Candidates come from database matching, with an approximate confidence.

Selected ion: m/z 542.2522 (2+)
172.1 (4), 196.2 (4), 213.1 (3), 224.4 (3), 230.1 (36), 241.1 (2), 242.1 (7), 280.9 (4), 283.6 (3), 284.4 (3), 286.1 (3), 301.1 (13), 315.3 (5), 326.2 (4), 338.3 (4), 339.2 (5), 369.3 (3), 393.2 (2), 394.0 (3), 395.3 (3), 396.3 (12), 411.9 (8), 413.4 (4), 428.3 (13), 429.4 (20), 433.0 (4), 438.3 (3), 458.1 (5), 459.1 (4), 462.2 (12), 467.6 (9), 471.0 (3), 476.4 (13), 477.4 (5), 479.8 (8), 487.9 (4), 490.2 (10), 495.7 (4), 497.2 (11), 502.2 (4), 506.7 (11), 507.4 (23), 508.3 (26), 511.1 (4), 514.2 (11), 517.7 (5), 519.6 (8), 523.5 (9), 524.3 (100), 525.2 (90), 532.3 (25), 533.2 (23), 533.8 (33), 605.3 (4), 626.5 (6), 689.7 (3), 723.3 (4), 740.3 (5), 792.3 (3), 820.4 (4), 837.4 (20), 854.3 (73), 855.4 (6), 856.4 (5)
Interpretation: NIHNFGGNPN
Probability correct: 99%
Modifications: none
Chemical formula: C46H66N16O15
Theoretical neutral mass: 1082.4894 Da
Share of listed intensity explained: 23%
Cleavages seen: 4 of 9
Protein: Carboxylic ester hydrolase (BN1708_010255, A0A0G4KPQ8)
Protein positions: 198-207
Termini: one end was not made by the enzyme
Order not fixed by the main ion series: N1-N4, P9-N10
Annotated peaks: b8 (854.3), y2 (230.1), b8-NH3 (837.4), b4-NH3 (462.2), b8 iso1 (855.4), b5 (626.5), y5 (458.1), b7 (740.3), y6 (605.3), y3-H2O (326.2), b7-NH3 (723.3), y2-NH3 (213.1)

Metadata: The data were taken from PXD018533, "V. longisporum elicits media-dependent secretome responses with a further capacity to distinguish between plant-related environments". The sample originates from Verticillium longisporum. enzyme=trypsin. Fragmentation: CID; instrument: LTQ Orbitrap Velos. The fragment scans are low resolution (about ±0.5 m/z).